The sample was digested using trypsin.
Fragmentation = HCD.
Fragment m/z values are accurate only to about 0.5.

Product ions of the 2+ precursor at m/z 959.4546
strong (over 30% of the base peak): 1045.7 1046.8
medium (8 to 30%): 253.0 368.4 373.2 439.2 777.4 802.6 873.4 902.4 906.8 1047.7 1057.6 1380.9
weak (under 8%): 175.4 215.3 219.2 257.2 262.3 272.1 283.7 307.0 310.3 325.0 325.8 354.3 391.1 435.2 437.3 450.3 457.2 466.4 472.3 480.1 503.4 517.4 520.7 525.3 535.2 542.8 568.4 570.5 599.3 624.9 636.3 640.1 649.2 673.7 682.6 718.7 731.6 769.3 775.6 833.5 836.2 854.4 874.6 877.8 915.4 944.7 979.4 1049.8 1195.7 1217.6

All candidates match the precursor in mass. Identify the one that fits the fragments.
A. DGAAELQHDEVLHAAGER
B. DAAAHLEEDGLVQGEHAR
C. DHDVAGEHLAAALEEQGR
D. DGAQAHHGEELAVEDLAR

C: DHDVAGEHLAAALEEQGR. Matched b and y ions: 6 for A, 3 for B, 14 for C and 3 for D.

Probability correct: 99%
Peak identities:
- b(10), 1045.7
- b(10) isotope, 1046.8
- y(8), 873.4
- b(2), 253.0
- y(13), 1380.9
- a(4), 439.2
- y(17) 2+, 902.4
- b(3), 368.4
- y(7), 802.6
- y(10), 1057.6
- y(9), 944.7
- y(6), 731.6
- y(1), 175.4
- y(2)-NH3, 215.3